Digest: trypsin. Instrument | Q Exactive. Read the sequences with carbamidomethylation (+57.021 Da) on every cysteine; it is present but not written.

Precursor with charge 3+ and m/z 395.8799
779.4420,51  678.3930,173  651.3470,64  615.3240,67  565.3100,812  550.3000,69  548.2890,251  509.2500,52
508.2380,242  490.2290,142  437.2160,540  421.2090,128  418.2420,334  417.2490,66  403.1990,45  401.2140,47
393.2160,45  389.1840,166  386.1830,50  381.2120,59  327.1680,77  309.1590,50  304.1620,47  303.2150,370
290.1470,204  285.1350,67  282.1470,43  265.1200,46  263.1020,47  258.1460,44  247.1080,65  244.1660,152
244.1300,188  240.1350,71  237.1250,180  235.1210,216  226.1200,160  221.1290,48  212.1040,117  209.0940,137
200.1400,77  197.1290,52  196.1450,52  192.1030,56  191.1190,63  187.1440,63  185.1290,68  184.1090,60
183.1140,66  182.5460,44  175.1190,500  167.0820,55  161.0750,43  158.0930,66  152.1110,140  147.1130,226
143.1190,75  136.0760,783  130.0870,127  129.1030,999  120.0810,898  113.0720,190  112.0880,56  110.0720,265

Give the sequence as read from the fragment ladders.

Since the precursor at m/z 395.8799 has charge 3+, its neutral mass is 1184.618 Da.

Starting from water plus a proton (19.018), the y series reads from the C-terminus:
y1 147.1130: +128.0952 = K
y2 303.2150: +156.1020 = R
y3 418.2420: +115.0270 = D
y4 565.3100: +147.0680 = F
y5 678.3930: +113.0830 = L/I
y6 779.4420: +101.0490 = T
Delta (MH+ - last y): 406.18 = unidentified residues

The b-ion series, read from the N-terminus, with a start of 1.007 (one proton):
b2 244.1300: +243.1227 = a gap that could be D + K, or R + S
b4 508.2380: +264.1080 = a gap that could be T + Y

Across the two ladders, b 244.1300 to the complement of y 779.4420: 163.06 = Y

Partial sequence: [243.1227 Da]YTLFDRK. L stands for leucine or isoleucine, which have the same mass.

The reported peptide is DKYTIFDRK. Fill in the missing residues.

DK accounts for the 243.1227 gap (calc. 243.122).
Calculated mass 1184.619 Da; observed 1184.618 Da.

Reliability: firm
Annotation: y1 147.11; y2 303.22; y2++ 152.11; y3 418.24; y4 565.31; y5 678.39; y6 779.44; b2 244.13; b4 508.24; y1-H2O 129.10; y1-NH3 130.09; y3-NH3 401.21; y4-NH3 548.29; b2-H2O 226.12; b3-H2O 389.18; b4-H2O 490.23; internal-YT-CO 237.13; internal-YT-H2O 247.11; internal-FD 263.10; internal-YT 265.12; internal-KYT 393.22; Imm-R-NH3 112.09; Imm-F 120.08; Imm-Y 136.08